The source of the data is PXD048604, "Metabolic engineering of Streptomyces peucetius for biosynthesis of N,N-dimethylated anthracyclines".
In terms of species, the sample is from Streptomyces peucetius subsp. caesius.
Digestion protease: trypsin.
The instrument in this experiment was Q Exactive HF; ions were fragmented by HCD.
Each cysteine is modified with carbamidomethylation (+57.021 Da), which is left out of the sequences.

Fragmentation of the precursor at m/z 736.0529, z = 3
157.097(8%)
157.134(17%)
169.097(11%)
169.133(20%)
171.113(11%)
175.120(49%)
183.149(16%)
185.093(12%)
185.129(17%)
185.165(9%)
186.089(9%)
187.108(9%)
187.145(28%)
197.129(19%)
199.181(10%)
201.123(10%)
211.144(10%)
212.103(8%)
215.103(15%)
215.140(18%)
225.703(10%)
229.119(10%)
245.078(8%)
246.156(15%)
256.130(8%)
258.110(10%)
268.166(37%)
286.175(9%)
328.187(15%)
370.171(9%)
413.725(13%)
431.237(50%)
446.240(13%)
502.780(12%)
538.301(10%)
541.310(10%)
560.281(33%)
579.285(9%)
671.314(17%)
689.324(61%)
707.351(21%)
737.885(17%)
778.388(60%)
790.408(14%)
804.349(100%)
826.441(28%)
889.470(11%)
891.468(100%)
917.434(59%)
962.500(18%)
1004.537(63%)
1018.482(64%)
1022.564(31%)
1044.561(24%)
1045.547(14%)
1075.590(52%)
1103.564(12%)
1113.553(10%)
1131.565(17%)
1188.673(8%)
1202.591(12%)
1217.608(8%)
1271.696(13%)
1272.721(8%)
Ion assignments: y7 = 804.349 | b9 = 891.468 | y9 = 1018.482 | y6 = 689.324 | b8 = 778.388 | y8 = 917.434 | b11 = 1075.590 | y4 = 431.237 | y1 = 175.120 | int ALT-H2O = 268.166 | y5 = 560.281 | int LT-CO = 187.145 | b7 = 707.351 | int LT-H2O = 197.129 | int LT = 215.140 | a2 = 157.134 | y6-H2O = 671.314 | y10 = 1131.565 | b2 = 185.129 | y2 = 246.156 | b9^2 = 446.240 | y11 = 1202.591 | b10^2 = 502.780 | int QE = 258.110 | b11^2 = 538.301 | y10-H2O = 1113.553 | int ID-CO = 201.123 | int ID = 229.119 | int ALT = 286.175 | int GQ = 186.089 | b5 = 579.285 | b12 = 1188.673 | int DE = 245.078
Putative peptide: LAQEHGAALIALTIDEEGQAR
Conf.: secure
PTMs: none
Elemental formula: C94H156N28O33
Theoretical neutral mass: 2205.1390 Da
Explained intensity: 67%
Bond coverage: 15 of 20
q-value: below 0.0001
Stretches of unproven order: L1-A2, Q3-H5, G6-A7, G18-Q19